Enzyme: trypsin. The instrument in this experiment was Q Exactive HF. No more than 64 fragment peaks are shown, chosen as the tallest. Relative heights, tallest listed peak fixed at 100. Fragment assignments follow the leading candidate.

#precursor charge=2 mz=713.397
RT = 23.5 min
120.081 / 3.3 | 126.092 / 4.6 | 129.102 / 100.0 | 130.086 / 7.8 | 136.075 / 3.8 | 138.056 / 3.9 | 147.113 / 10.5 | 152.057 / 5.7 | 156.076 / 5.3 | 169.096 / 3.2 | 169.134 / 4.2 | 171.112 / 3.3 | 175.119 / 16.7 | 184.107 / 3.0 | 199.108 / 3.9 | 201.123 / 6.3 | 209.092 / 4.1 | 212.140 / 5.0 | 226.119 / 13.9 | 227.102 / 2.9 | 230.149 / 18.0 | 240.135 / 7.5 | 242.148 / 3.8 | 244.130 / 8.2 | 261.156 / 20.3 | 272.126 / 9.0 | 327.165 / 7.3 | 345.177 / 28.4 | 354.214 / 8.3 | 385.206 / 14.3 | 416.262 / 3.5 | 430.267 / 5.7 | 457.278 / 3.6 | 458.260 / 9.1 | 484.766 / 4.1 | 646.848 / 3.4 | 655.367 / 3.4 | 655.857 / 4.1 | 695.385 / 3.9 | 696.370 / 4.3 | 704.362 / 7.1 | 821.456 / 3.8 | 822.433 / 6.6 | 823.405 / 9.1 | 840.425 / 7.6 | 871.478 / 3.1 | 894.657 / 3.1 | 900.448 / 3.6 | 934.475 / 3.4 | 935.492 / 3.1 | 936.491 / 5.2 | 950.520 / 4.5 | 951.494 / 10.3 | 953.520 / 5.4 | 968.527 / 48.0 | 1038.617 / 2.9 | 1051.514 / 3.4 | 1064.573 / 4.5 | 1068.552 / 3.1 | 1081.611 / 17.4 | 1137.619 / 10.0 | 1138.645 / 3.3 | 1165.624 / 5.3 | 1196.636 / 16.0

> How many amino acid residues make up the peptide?
The peptide is 13 residues long.

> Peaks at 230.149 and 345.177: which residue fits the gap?
Gap 115.028: aspartate (D), residue mass 115.027.

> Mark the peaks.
{"y1": 147.113, "y2": 261.156, "y4": 457.278, "y8": 871.478, "y9": 968.527, "y9^2": 484.766, "y10": 1081.611, "y11": 1196.636, "b2": 230.149, "b3": 345.177, "b4": 458.260, "b11": 1165.624, "y1-18": 129.102, "y1-17": 130.086, "y2-17": 244.130, "y9-18": 950.520, "b2-18": 212.140, "b3-18": 327.165, "b9-18": 951.494, "a4": 430.267}

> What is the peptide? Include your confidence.
#1 TKDLPNRSGPVNK	0.99